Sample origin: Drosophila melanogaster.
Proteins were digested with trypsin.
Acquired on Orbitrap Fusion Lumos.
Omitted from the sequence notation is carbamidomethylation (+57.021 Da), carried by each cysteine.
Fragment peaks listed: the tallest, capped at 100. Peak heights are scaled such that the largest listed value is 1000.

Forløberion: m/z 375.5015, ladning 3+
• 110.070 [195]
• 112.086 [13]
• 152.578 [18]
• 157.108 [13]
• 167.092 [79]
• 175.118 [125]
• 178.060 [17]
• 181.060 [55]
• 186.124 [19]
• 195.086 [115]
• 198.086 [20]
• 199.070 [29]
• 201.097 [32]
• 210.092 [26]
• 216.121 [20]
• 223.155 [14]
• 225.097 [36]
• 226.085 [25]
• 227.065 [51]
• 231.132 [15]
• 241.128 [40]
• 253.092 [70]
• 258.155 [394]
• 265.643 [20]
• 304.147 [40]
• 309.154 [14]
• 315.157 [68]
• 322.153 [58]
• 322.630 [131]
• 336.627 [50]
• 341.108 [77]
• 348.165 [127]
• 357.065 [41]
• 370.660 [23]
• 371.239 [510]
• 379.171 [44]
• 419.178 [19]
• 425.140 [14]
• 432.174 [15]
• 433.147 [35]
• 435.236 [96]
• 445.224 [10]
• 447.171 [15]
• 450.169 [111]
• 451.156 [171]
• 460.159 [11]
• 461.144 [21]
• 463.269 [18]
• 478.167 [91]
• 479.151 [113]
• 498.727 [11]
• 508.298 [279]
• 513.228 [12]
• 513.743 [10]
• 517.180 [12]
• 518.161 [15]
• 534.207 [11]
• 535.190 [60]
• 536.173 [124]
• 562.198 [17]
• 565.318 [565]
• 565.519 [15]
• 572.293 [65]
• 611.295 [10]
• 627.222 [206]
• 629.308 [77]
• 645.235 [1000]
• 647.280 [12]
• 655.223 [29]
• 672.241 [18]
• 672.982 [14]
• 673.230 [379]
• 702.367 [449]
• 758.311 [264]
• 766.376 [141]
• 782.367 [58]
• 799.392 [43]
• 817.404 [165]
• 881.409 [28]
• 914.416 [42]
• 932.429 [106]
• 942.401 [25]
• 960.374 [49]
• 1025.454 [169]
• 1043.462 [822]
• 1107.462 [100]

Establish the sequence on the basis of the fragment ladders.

The 3+ precursor ion, m/z 375.5015, has neutral mass 1123.483 Da.

y ladder, read from the C-terminal end, beginning with water plus a proton (19.018):
y1 175.118: +156.100 = R
y2 322.153: +147.035 = M(+15.99)
y3 435.236: +113.083 = L/I
y4 572.293: +137.057 = H
y5 629.308: +57.015 = G
y6 766.376: +137.068 = H
y7 881.409: +115.033 = D
From the end of the y ladder to the whole peptide (MH+): 243.08 = a gap, perhaps D + Q, or E + N, or G + W

Partial sequence: <gap 243.08>DHGHLM(ox)R. L stands for leucine or isoleucine, which have the same mass.

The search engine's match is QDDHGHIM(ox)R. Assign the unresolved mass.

243.08: QD, 243.086 by calculation
Peptide mass: 1123.483 Da (calculated).

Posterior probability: 99%
Interpreted peaks: 565.318 is y5-CH4SO, 371.239 is y3-CH4SO, 258.155 is y2-CH4SO, 673.230 is b6-NH3, 508.298 is y4-CH4SO, 110.070 is Imm-H, 817.404 is y7-CH4SO, 766.376 is y6, 175.118 is y1, 536.173 is b5-NH3, 479.151 is b4-NH3, 932.429 is y8-CH4SO, 435.236 is y3, 478.167 is b4-H2O, 341.108 is b3-H2O, 629.308 is y5, 315.157 is y5++, 572.293 is y4, 535.190 is b5-H2O, 322.153 is y2, 227.065 is b2-NH3, 336.627 is b6-H2O++, 881.409 is y7, 226.085 is b2-H2O, 672.241 is b6-H2O, 447.171 is int(DHGH), 425.140 is int(DDHG), 157.108 is y1-H2O, 112.086 is Imm-R-NH3, 498.727 is y8++